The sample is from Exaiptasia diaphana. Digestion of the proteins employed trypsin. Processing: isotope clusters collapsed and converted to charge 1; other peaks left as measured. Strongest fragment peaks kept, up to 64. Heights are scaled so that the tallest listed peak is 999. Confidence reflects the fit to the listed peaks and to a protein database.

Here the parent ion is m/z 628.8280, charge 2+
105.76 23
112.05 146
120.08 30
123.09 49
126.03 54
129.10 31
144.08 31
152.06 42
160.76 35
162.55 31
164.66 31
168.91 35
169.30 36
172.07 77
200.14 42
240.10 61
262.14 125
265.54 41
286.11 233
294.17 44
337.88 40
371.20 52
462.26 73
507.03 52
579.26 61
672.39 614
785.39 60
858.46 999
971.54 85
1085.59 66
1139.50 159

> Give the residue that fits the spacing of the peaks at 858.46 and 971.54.
gap=113.08; residue=leucine or isoleucine (L/I); residue mass=113.08

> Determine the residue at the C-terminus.
K (lysine).

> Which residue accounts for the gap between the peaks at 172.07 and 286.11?
The spacing comes out at 114.04. That corresponds to asparagine (N), residue mass 114.04.

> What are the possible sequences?
GNNLGEPISIDK
Reliability: very high
Other candidates: none

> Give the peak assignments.
262.14 y2; 462.26 y4; 672.39 y6; 858.46 y8; 971.54 y9; 1085.59 y10; 172.07 b2; 286.11 b3; 129.10 y1-H2O